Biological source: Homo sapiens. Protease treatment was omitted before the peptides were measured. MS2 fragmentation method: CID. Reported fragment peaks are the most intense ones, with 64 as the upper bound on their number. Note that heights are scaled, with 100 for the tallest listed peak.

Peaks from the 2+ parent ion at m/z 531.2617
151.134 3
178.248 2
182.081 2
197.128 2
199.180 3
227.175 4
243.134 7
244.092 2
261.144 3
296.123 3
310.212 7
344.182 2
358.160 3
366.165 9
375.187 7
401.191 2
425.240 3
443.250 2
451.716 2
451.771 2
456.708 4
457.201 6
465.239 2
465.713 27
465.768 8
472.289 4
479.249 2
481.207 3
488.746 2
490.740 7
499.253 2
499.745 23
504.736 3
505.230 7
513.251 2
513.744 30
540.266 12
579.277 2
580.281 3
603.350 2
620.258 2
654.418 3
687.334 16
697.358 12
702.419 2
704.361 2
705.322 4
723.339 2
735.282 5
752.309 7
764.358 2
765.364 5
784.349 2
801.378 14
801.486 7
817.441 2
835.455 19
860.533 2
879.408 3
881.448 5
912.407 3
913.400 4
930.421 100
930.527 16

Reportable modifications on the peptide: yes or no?
No, nothing to report.

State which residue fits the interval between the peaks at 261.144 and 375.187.
They sit 114.043 apart, and that matches asparagine (N) (residue mass 114.043).

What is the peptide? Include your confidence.
LPVDDFNEL
Chance of being right: 0.95

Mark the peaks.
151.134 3 ?
178.248 2 ?
182.081 2 ?
197.128 2 int(PV)
199.180 3 ?
227.175 4 ?
243.134 7 y2-H2O+
244.092 2 int(NE)
261.144 3 y2+
296.123 3 ?
310.212 7 b3+
344.182 2 ?
358.160 3 y3-NH3+
366.165 9 ?
375.187 7 y3+
401.191 2 ?
425.240 3 b4+
443.250 2 ?
451.716 2 ?
451.771 2 ?
456.708 4 ?
457.201 6 ?
465.239 2 ?
465.713 27 ?
465.768 8 ?
472.289 4 ?
479.249 2 ?
481.207 3 ?
488.746 2 ?
490.740 7 ?
499.253 2 ?
499.745 23 ?
504.736 3 ?
505.230 7 y4-NH3+
513.251 2 ?
513.744 30 ?
540.266 12 b5+
579.277 2 ?
580.281 3 ?
603.350 2 ?
620.258 2 y5-NH3+
654.418 3 ?
687.334 16 b6+
697.358 12 ?
702.419 2 ?
704.361 2 ?
705.322 4 ?
723.339 2 ?
735.282 5 y6-NH3+
752.309 7 y6+
764.358 2 ?
765.364 5 ?
784.349 2 b7-NH3+
801.378 14 b7+
801.486 7 ?
817.441 2 ?
835.455 19 ?
860.533 2 ?
879.408 3 ?
881.448 5 ?
912.407 3 b8-H2O+
913.400 4 b8-NH3+
930.421 100 b8+
930.527 16 ?

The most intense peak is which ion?
At m/z 930.421: b8+, corresponding to the first 8 residues (LPVDDFNE), charge 1+.

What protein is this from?
Transcription factor NF-E2 45 kDa subunit (NFE2, Q16621), residues 245 to 253.

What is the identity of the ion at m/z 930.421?
You are looking at b8+ at m/z 930.421, which corresponds to the first 8 residues (LPVDDFNE), charge 1+.

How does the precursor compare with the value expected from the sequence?
From the calculated m/z, 531.2611, an error of +1.1 ppm follows.